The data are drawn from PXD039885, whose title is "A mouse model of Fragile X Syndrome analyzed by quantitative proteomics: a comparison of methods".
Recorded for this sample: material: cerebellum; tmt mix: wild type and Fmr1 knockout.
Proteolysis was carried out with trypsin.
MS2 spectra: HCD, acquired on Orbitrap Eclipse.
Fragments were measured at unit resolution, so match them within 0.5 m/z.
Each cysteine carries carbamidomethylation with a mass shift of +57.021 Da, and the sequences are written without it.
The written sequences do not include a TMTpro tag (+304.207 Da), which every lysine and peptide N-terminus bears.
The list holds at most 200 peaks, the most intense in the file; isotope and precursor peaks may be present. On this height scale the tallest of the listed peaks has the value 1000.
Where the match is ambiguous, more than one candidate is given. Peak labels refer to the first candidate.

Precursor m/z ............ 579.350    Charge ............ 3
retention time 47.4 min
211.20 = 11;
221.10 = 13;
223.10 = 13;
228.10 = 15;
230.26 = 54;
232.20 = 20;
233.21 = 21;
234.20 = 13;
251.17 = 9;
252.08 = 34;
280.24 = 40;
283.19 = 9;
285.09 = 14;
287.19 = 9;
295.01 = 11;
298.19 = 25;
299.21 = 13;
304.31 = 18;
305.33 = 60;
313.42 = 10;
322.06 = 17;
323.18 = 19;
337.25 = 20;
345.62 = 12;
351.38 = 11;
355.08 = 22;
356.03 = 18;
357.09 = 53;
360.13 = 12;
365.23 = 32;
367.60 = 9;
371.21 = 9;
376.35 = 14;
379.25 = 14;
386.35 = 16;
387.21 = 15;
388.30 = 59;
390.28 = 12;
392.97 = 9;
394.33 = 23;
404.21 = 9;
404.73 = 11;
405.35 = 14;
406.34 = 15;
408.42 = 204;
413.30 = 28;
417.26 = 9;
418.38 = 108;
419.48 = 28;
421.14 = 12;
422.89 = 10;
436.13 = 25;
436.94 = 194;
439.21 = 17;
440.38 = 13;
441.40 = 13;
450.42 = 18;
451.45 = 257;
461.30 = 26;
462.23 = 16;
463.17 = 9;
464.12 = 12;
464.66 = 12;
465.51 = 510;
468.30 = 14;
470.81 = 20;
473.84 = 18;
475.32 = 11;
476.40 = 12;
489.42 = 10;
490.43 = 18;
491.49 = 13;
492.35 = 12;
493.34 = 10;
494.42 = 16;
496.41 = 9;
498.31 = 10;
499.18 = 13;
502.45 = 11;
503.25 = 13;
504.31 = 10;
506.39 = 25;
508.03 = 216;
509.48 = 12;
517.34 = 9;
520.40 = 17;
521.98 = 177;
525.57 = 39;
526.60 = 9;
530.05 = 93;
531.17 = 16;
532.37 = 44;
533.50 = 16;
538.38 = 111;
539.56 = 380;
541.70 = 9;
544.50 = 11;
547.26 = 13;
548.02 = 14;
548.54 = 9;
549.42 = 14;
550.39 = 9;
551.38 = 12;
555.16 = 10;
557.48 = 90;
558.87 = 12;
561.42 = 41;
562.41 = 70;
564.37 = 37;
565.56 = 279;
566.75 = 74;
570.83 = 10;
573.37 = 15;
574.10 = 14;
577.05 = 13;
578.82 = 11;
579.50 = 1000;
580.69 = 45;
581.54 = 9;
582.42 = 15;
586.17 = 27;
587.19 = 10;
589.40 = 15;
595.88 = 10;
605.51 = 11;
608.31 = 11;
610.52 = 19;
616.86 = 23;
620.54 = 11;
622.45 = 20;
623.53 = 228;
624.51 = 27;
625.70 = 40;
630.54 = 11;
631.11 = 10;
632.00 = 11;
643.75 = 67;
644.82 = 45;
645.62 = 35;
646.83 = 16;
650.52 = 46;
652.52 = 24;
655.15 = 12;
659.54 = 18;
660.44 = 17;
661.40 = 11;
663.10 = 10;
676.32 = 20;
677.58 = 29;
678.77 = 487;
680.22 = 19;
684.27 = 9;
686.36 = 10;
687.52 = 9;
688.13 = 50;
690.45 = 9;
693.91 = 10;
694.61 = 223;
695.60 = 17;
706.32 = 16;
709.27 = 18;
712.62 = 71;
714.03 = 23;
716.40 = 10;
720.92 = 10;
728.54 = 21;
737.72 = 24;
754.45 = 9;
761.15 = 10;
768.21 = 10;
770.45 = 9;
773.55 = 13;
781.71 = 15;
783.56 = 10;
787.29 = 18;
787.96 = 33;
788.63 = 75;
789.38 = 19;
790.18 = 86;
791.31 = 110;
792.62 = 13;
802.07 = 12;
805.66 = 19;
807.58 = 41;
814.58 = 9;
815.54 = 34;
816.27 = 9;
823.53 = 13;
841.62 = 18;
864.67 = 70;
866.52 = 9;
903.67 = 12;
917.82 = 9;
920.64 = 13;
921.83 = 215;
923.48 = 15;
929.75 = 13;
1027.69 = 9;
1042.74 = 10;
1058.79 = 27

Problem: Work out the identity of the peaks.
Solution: 451.45 [y1 +K] | 623.53 [y3 +GD] | 694.61 [y4 +A] | 807.58 [y5 +L] | 864.67 [y6 +G] | 921.83 [y7 +G] | 1058.79 [y8 +H] | 530.05 [y8^2] | 418.38 [b1 +L] | 565.56 [b2 +F] | 678.77 [b3 +I] | 408.42 [b4^2 +H] | 436.94 [b5^2 +G] | 929.75 [b6 +G] | 465.51 [b6^2] | 521.98 [b7^2 +L] | 557.48 [b8^2 +A] | 643.75 [b10^2 +GD] | 419.48 [b1+i] | 566.75 [b2+i] | 624.51 [y3+i] | 695.60 [y4+i]

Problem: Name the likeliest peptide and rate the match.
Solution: LFIHGGLAGDK
Confidence: high

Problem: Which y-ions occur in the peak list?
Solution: y1, y3, y4, y5, y6, y7 and y8.

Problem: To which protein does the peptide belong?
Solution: Rab9 effector protein with kelch motifs (Rabepk, Q8VCH5), residues 213 to 223.